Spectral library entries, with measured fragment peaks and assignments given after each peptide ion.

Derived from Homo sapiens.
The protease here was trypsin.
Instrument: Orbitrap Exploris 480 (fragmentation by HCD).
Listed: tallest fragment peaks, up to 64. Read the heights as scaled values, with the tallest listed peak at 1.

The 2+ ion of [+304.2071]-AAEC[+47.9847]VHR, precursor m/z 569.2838
110.071;0.071 <imm. H>
112.087;0.035 <imm. R-NH3>
115.086;0.010
116.070;0.040
140.082;0.019
155.093;0.014
157.108;0.032 <y1-H2O>
158.092;0.055 <y1-NH3>
166.060;0.012
175.119;0.698 <y1>
185.091;0.011
213.087;0.015
230.170;0.032
232.139;0.012
233.180;0.013
237.134;0.028 <int VH>
252.145;0.034
277.140;0.045
278.124;0.014
294.167;0.071 <y2-H2O>
295.151;0.059 <y2-NH3>
305.214;0.047 <cleaved tag>
312.177;1.000 <y2>
323.225;0.036
347.235;0.010
348.256;0.024 <a1>
358.177;0.010
376.187;0.013
376.251;0.140 <b1>
394.219;0.026 <y3-NH3>
411.246;0.255 <y3>
419.293;0.015 <a2>
444.753;0.036
447.288;0.095 <b2>
451.320;0.036
477.262;0.011
522.356;0.017
528.299;0.060
548.336;0.035 <a3>
562.240;0.036 <y4>
576.330;0.302 <b3>
601.361;0.015
619.372;0.469
645.352;0.357
716.426;0.056
727.324;0.032 <b4>
744.420;0.337
762.317;0.021 <y6>
767.431;0.019
900.470;0.011
976.434;0.014
977.431;0.017
980.445;0.012
981.436;0.022
982.445;0.027
Probability: 90%

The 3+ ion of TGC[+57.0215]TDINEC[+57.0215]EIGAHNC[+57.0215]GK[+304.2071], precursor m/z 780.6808
110.071;0.354 <imm. H>
136.039;0.122
138.055;0.276
143.081;0.170
154.050;0.258
159.076;0.349 <b2>
171.076;0.499
175.118;0.176
176.103;0.194
210.087;0.107
217.082;0.112 <int TD>
218.059;0.140 <int GC[+57.0215]>
228.097;0.396
230.170;0.373
233.180;0.117
234.090;0.095 <int C[+57.0215]T-CO>
235.074;0.115
244.092;0.201 <int NE>
252.109;0.095 <int HN>
262.085;0.124 <int C[+57.0215]T>
266.124;0.113 <int GAH>
268.092;0.108
290.080;0.112 <int EC[+57.0215]>
291.111;0.132 <a3>
305.214;0.212 <cleaved tag>
311.135;0.193
319.106;0.472 <b3>
323.224;0.186
329.145;0.180
359.102;0.177 <int C[+57.0215]TD-H2O>
377.112;0.328 <int C[+57.0215]TD>
404.122;0.145 <int NEC[+57.0215]>
426.161;0.098
434.133;0.103 <int GC[+57.0215]TD>
451.319;0.593 <y1>
460.240;0.444 <y5++>
495.758;0.121 <y6++>
499.160;0.114
506.750;0.098
508.340;0.513 <y2>
517.170;0.174 <b5-H2O>
524.269;0.430 <y7++>
535.181;0.284 <b5>
552.366;0.243
580.811;0.187 <y8++>
645.332;0.108 <y9++>
666.408;0.241
668.371;0.532 <y3>
678.849;0.118
716.834;0.127 <y10-NH3++>
725.348;0.359 <y10++>
782.413;1.000 <y4>
789.869;0.171 <y11++>
795.453;0.094
838.378;0.176 <y12-NH3++>
846.889;0.424 <y12++>
903.431;0.194 <y13++>
919.473;0.502 <y5>
932.448;0.099
960.946;0.166 <y14++>
990.509;0.153 <y6>
1047.532;0.620 <y7>
1090.507;0.110
1160.615;0.176 <y8>
Probability: 99%